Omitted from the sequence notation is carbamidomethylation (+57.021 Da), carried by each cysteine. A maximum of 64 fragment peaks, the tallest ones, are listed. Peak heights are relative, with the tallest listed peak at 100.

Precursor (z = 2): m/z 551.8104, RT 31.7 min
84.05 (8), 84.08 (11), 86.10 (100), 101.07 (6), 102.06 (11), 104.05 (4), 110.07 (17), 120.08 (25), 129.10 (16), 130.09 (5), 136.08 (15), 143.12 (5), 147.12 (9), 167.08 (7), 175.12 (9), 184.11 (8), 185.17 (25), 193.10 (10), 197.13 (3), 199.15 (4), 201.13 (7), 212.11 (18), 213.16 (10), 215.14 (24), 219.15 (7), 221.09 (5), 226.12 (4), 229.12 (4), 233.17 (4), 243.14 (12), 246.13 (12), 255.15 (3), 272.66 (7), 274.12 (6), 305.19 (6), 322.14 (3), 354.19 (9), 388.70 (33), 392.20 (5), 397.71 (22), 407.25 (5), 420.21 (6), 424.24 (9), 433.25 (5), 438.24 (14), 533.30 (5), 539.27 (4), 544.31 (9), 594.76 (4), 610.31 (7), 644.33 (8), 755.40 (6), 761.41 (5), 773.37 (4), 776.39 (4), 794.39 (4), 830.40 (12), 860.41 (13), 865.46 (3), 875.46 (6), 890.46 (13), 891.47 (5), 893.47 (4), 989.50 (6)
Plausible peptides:
1) IVEDIIDTGK: fairly confident
Mods: none; Monoisotopic mass: 1101.5918 Da; Mass error: +13.1 ppm; Intensity explained: 35%; Bond coverage: 6 of 9; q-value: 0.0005; Source protein: Hypoxanthine-guanine phosphoribosyltransferase (HPRT1, P00492); Residues: 132-141; Protein's organism: Homo sapiens; Termini: one end was not made by the enzyme
Peak labels: immonium E-H2O (84.05) | immonium K-NH3 (84.08) | immonium L/I (86.10) | immonium E (102.06) | y(1)-H2O (129.10) | y(1)-NH3 (130.09) | y(1) (147.12) | a(2) (185.17) | b(2) (213.16) | y(3) (305.19) | y(4) (420.21) | y(5) (533.30) | y(7) (761.41) | y(8) (890.46)

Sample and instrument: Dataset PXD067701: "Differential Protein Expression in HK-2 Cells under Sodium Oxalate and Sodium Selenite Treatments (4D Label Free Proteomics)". Organism(s): Homo sapiens. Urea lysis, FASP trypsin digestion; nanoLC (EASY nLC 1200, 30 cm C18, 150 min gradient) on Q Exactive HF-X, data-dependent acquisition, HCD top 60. Proteins were cut into peptides with trypsin. Dissociation method: HCD.